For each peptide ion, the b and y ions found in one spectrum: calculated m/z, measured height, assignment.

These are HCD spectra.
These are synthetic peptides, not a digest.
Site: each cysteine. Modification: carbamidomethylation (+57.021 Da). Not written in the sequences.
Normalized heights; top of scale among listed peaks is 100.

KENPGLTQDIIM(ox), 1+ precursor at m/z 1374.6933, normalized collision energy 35
983.479 / 100 b9;
639.346 / 79 b6;
1096.563 / 68 b10;
1003.513 / 60 y9;
1209.647 / 49 b11;
740.394 / 43 b7;
868.452 / 33 b8;
372.188 / 21 b3;
279.137 / 17 y2;
526.262 / 14 b5;
166.053 / 13 y1;
635.307 / 6 y5;
736.355 / 6 y6;
469.241 / 5 b4;
1117.556 / 5 y10;
258.145 / 4 b2;
392.221 / 2 y3;
849.439 / 2 y7

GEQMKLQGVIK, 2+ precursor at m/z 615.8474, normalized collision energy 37
147.113 / 100 y1;
315.130 / 94 b3;
260.197 / 68 y2;
187.071 / 61 b2;
657.429 / 55 y6;
785.524 / 42 y7;
416.287 / 40 y4;
916.565 / 31 y8;
872.429 / 25 b8;
544.345 / 23 y5;
687.349 / 23 b6;
446.170 / 16 b4;
971.498 / 12 b9;
815.408 / 8 b7;
574.265 / 7 b5;
359.265 / 5 y3;
522.815 / 4 y9++;
1044.623 / 4 y9;
393.266 / 3 y7++;
436.718 / 3 b8++;
458.786 / 1 y8++;
1084.582 / 1 b10

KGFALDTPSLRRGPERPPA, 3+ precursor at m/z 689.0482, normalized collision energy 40
284.160 / 100 y3;
717.402 / 72 y13++;
187.108 / 51 y2;
723.378 / 38 y7;
440.262 / 22 y4;
186.124 / 18 b2;
666.878 / 16 y12++;
866.976 / 16 y16++;
969.021 / 14 y18++;
333.192 / 13 b3;
404.229 / 13 b4;
831.458 / 13 y15++;
666.357 / 12 y6;
632.340 / 11 b6;
700.394 / 11 b13++;
774.916 / 10 y14++;
940.510 / 7 y17++;
879.480 / 6 y8;
517.313 / 4 b5;
518.294 / 4 y9++;
574.836 / 4 y10++;
593.833 / 2 b11++;
733.388 / 2 b7

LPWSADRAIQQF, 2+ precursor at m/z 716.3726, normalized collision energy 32
1035.522 / 100 y9;
1221.601 / 56 y10;
211.144 / 38 b2;
659.831 / 30 y11++;
897.458 / 30 b8;
948.490 / 29 y8;
1138.600 / 27 b10;
166.086 / 23 y1;
1010.542 / 22 b9;
294.145 / 18 y2;
762.426 / 17 y6;
877.453 / 16 y7;
397.223 / 11 b3;
826.421 / 11 b7;
569.804 / 10 b10++;
449.233 / 9 b8++;
422.203 / 7 y3;
1318.654 / 7 y11;
633.833 / 6 b11++;
505.775 / 3 b9++;
555.293 / 3 b5;
611.304 / 3 y10++;
413.714 / 2 b7++;
518.265 / 2 y9++;
1266.659 / 2 b11

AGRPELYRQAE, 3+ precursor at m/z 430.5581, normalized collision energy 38
511.262 / 100 b5;
472.259 / 72 b8++;
666.321 / 52 y5;
285.167 / 46 b3;
148.060 / 42 y1;
503.257 / 34 y4;
536.288 / 29 b9++;
609.815 / 26 y10++;
624.346 / 26 b6;
787.410 / 15 b7;
779.405 / 10 y6;
129.066 / 9 b2;
1005.500 / 8 y8;
219.098 / 6 y2;
382.220 / 6 b4;
256.135 / 4 b5++;
908.447 / 4 y7;
312.677 / 3 b6++;
571.807 / 3 b10++;
347.156 / 2 y3

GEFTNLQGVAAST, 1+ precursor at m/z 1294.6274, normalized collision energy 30
662.314 / 100 b6;
435.187 / 29 b4;
334.140 / 28 b3;
633.320 / 25 y7;
946.463 / 23 b9;
790.373 / 22 b7;
187.071 / 20 b2;
847.394 / 20 b8;
1017.500 / 12 b10

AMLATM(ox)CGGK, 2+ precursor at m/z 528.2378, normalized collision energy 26
740.307 / 100 y7;
853.391 / 92 y8;
203.085 / 75 b2;
669.269 / 69 y6;
427.199 / 41 y8++;
316.169 / 36 b3;
492.719 / 12 y9++;
568.222 / 10 y5;
147.113 / 8 y1;
335.138 / 8 y6++;
421.186 / 8 y4

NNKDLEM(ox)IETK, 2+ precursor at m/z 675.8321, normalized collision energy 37
248.160 / 100 y2;
147.113 / 40 y1;
377.203 / 30 y3;
229.093 / 27 b2;
994.476 / 27 y8;
490.287 / 21 y4;
472.215 / 19 b4;
879.449 / 19 y7;
766.365 / 16 y6;
637.323 / 15 y5;
561.789 / 10 y9++;
714.342 / 8 b6;
861.377 / 7 b7;
1122.571 / 7 y9;
431.192 / 5 b7++;
585.299 / 5 b5;
618.811 / 4 y10++;
552.255 / 3 b9++;
357.188 / 2 b3;
357.674 / 1 b6++;
1103.504 / 1 b9

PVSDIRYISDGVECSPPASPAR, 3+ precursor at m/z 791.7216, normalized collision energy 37
695.383 / 100 y7;
598.331 / 72 y6;
782.416 / 36 y8;
1203.600 / 35 b11;
348.195 / 34 y7++;
942.446 / 33 y9;
1146.579 / 25 b10;
1071.489 / 20 y10;
299.669 / 19 y6++;
197.128 / 17 b2;
430.241 / 16 y4;
175.119 / 15 y1;
343.209 / 14 y3;
501.278 / 14 y5;
987.989 / 13 y18++;
399.187 / 9 b4;
1431.711 / 9 b13;
668.373 / 8 b6;
1227.579 / 8 y12;
1302.669 / 7 b12;
944.520 / 6 b8;
416.222 / 5 b7++;
831.436 / 5 b7;
1089.018 / 5 y20++;
284.160 / 4 b3;
602.304 / 4 b11++;
573.793 / 3 b10++;
1031.552 / 3 b9;
1429.638 / 3 y14;
512.271 / 2 b5;
516.280 / 2 b9++;
1138.552 / 2 y21++;
1342.606 / 2 y13;
1170.557 / 1 y11

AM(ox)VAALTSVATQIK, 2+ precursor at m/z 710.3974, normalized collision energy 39
219.080 / 100 b2;
318.148 / 43 b3;
489.303 / 18 y4;
560.340 / 14 y5;
389.185 / 13 b4;
847.488 / 10 y8;
260.197 / 9 y2;
388.255 / 8 y3;
746.441 / 7 y7;
147.113 / 6 y1;
960.572 / 6 y9;
1031.609 / 6 y10;
1102.647 / 6 y11;
460.222 / 5 b5;
659.409 / 4 y6;
1201.715 / 3 y12;
573.307 / 1 b6

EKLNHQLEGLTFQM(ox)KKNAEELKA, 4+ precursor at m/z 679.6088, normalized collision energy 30
777.403 / 100 y13++;
862.456 / 100 y15++;
218.150 / 85 y2;
926.977 / 75 y16++;
863.473 / 70 b7;
331.234 / 55 y3;
820.097 / 55 y21+++;
653.345 / 50 y11++;
496.762 / 45 b8++;
622.331 / 40 b5;
375.698 / 35 b6++;
726.879 / 35 y12++;
744.388 / 30 y19+++;
774.399 / 30 y7;
983.519 / 30 y17++;
432.240 / 25 b7++;
518.605 / 25 y13+++;
581.814 / 25 b10++;
782.402 / 25 y20+++;
371.229 / 20 b3;
525.272 / 20 b9++;
589.319 / 20 y5;
632.338 / 20 b11++;
833.428 / 20 b21+++;
460.277 / 15 y4;
575.306 / 15 y15+++;
605.314 / 15 b15+++;
618.321 / 15 y16+++;
750.389 / 15 b6;
833.945 / 15 y14++;
902.494 / 15 y8;
258.145 / 10 b2;
311.669 / 10 b5++;
451.751 / 10 y8++;
485.272 / 10 b4;
556.299 / 10 y14+++;
660.356 / 10 y6;
705.872 / 10 b12++;
752.720 / 10 b19+++;
769.902 / 10 b13++;
795.734 / 10 b20+++;
992.516 / 10 b8;
1047.549 / 10 y18++;
1049.537 / 10 b9;
1162.621 / 10 b10

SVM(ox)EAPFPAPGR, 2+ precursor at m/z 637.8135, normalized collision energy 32
741.404 / 100 y7;
497.283 / 19 y5;
812.441 / 14 y8;
941.484 / 12 y9;
329.193 / 11 y3;
334.143 / 8 b3;
463.186 / 8 b4;
187.108 / 4 b2;
1088.519 / 4 y10;
534.223 / 3 b5;
644.352 / 3 y6;
175.119 / 2 y1;
400.230 / 2 y4

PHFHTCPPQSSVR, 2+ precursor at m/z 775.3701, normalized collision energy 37
235.119 / 100 b2;
1031.494 / 57 y9;
770.416 / 50 y7;
1168.553 / 45 y10;
930.446 / 35 y8;
1315.621 / 20 y11;
175.119 / 16 y1;
382.187 / 13 b3;
584.780 / 11 y10++;
673.363 / 9 y6;
726.844 / 6 y12++;
519.246 / 4 b4